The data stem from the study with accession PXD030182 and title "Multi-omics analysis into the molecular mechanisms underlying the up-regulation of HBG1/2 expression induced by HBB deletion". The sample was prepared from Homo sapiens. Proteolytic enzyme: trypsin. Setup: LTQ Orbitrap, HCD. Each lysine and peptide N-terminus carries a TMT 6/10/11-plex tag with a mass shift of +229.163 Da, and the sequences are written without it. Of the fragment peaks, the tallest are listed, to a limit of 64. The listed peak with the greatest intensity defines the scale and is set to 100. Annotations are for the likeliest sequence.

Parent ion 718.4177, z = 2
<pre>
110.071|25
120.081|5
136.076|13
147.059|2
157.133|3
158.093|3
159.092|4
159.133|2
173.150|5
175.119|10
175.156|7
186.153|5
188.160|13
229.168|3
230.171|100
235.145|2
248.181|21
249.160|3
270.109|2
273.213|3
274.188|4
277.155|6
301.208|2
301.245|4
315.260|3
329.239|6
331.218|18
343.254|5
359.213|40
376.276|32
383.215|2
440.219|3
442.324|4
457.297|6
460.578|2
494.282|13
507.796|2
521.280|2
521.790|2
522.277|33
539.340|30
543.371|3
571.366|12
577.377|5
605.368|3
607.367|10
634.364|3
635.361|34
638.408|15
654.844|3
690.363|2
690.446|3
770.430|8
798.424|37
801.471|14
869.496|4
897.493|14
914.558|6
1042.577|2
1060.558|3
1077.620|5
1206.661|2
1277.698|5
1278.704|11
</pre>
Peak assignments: y(1)+ +K at 376.276; y(2)+ +Y at 539.340; y(3)+ +V at 638.408; y(4)+ +Y at 801.471; y(5)+ +L at 914.558; y(6)+ +Y at 1077.620; b(1)+ +E at 359.213; b(2)+ +Y at 522.277; b(3)+ +L at 635.361; b(4)+ +Y at 798.424; b(5)+ +V at 897.493; b(6)+ +Y at 1060.558; a(1)+ at 331.218; a(2)+ at 494.282; a(3)+ at 607.367; a(4)+ at 770.430; a(5)+ at 869.496; int. YL-CO at 249.160; int. YL at 277.155; int. YLY at 440.219; imm(Y) at 136.076; whole tag at 230.171
Hits:
1. EYLYVYK	99%
Modified residues: only the fixed ones
Calculated monoisotopic mass: 1434.8164 Da
Precursor mass error: +3.1 ppm
Share of listed intensity explained: 67%
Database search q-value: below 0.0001
From protein: Trafficking protein particle complex subunit 8 (TRAPPC8, Q9Y2L5)
Protein's organism: Homo sapiens
Precursor neutral mass: 1434.821 Da
Order not fixed by the main ion series: none